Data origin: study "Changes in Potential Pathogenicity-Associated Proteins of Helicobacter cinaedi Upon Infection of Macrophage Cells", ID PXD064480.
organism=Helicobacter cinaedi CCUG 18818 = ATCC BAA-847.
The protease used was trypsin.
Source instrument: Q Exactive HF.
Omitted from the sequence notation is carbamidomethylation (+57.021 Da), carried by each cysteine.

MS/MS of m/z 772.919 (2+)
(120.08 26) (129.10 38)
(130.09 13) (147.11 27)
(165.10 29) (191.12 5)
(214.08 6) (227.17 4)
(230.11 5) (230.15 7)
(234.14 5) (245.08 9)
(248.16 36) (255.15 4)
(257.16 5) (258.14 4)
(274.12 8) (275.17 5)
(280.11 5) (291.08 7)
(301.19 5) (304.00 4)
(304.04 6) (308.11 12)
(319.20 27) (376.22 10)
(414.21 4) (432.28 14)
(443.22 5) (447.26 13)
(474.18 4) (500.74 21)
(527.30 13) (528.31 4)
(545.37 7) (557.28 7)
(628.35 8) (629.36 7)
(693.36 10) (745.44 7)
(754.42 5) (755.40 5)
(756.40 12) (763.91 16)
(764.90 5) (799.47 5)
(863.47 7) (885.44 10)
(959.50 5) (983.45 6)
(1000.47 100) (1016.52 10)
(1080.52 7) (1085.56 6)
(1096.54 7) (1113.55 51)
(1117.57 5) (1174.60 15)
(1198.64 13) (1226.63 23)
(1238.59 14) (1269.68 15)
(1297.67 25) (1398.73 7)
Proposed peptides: {"RQEITQEDILATK": "99%"}
Elemental formula: C65H113N19O24 | Intensity explained: 67% | Bonds covered: 10 of 12 | Neutral mass: 1543.823 Da | Stretches of unproven order: R1-E3
Peak labels: {"129.10": "y1-H2O", "130.09": "y1-NH3", "147.11": "y1", "227.17": "int(IL)", "230.11": "int(TQ)", "230.15": "y2-H2O", "245.08": "int(ED)", "248.16": "y2", "301.19": "y3-H2O", "319.20": "y3", "414.21": "b3", "432.28": "y4", "443.22": "b7(2+)", "500.74": "b8(2+)", "527.30": "b4", "545.37": "y5", "557.28": "b9(2+)", "628.35": "b5", "756.40": "b6", "763.91": "precursor-H2O(2+)", "885.44": "b7", "983.45": "b8-NH3", "1000.47": "b8", "1085.56": "a9", "1096.54": "b9-NH3", "1113.55": "b9", "1198.64": "a10", "1226.63": "b10", "1269.68": "a11", "1297.67": "b11", "1398.73": "b12"}